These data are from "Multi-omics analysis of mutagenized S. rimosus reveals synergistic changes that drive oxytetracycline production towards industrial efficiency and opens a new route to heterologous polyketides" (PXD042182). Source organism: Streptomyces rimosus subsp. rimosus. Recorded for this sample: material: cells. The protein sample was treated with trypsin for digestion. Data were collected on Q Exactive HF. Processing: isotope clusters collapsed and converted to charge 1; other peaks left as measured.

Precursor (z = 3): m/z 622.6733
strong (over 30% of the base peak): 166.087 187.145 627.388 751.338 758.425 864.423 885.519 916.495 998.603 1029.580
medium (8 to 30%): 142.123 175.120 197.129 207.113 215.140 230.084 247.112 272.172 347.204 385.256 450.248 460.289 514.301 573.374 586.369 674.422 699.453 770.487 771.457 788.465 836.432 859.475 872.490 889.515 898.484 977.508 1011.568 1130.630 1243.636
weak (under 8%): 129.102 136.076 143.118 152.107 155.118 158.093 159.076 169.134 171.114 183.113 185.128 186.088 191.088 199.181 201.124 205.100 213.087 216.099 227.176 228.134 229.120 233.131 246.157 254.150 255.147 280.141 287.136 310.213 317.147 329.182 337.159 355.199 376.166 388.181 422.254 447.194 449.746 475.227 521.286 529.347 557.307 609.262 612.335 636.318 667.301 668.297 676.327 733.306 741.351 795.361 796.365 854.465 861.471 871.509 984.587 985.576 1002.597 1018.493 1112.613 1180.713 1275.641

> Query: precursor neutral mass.
Evaluating 3 × (m/z − 1.00728) gives 1864.998 Da.

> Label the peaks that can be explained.
y1 (175.12), y2 (246.16), y3 (347.20), y4 (460.29), y5 (573.37), y6 (674.42), y7 (788.47), y8 (889.52), y9 (1002.60), b3 (280.14), b4 (337.16), b5 (450.25), b6 (521.29), b7 (636.32), b8 (751.34), b9 (864.42), b10 (977.51), y1-NH3 (158.09), y8-H2O (871.51), y8-NH3 (872.49), y9-H2O (984.59), y9-NH3 (985.58), b13-H2O (1275.64), a5 (422.25), a9 (836.43), internal TNT (317.15), internal LTN (329.18)

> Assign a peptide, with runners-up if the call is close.
AAHGLADDLLTNTLLTAR
ID confidence: 0.99
Other contenders: nothing close

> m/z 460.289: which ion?
The ion observed at m/z 460.289 is y4. It represents the last 4 residues (LTAR), charge 1+.

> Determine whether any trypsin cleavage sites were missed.
It has none.

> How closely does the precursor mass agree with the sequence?
theoretical_mz=622.6742; error=-1.4 ppm.